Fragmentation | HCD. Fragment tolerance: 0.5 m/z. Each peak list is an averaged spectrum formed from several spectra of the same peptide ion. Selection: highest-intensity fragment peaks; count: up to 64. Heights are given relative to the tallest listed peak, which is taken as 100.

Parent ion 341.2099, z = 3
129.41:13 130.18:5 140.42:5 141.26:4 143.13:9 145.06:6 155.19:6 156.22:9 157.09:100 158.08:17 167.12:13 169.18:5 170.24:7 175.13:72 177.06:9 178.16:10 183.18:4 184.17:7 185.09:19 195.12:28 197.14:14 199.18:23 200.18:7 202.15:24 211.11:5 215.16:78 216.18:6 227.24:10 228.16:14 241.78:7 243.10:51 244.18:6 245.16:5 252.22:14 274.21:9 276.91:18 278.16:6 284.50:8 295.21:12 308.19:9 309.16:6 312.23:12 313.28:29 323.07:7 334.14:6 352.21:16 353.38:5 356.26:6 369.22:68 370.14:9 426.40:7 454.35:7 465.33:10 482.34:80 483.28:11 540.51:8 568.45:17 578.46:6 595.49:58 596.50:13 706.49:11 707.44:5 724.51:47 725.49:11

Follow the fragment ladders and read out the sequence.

Neutral precursor mass: 1020.608 Da, from m/z 341.2099 at charge 3+.

y ladder, read from the C-terminal end, beginning with water plus a proton (19.018):
y1 175.13: +156.11 = R
y2 312.23: +137.10 = H
y3 369.22: +56.99 = G
y4 482.34: +113.12 = L/I
y5 595.49: +113.15 = L/I
y6 724.51: +129.02 = E
The gap from the last y ion to the whole peptide (MH+) is 297.11, which corresponds to an unassigned stretch

Here is the b series, read from the N-terminus and starting from a proton (1.007):
b2 185.09: +184.08 = a gap that may be A + L/I, or P + S (this step gives no order)
b? 540.51: +355.42 = an unassigned stretch

b 185.09 plus y 724.51 differs from the neutral mass plus two protons by 113.02 = L/I

From these steps alone: [184.08 Da]LELLGHR. L is written for L/I.

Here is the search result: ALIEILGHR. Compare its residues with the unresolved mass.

The gap of 184.08 is AL, calculated 184.121.
The whole peptide comes to 1020.608 Da, against 1020.608 measured.

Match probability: 99%
Labelled peaks: 175.13 (y1 +R) | 312.23 (y2 +H) | 369.22 (y3 +G) | 482.34 (y4 +L) | 241.78 (y4^2) | 595.49 (y5 +I) | 724.51 (y6 +E) | 185.09 (b2 +AL) | 540.51 (b5 +IEI) | 295.21 (y2-NH3) | 352.21 (y3-NH3) | 465.33 (y4-NH3) | 706.49 (y6-H2O) | 167.12 (b2-H2O) | 157.09 (a2 or y1-H2O) | 353.38 (y3-NH3+i) | 370.14 (y3+i) | 483.28 (y4+i) | 596.50 (y5+i) | 725.49 (y6+i)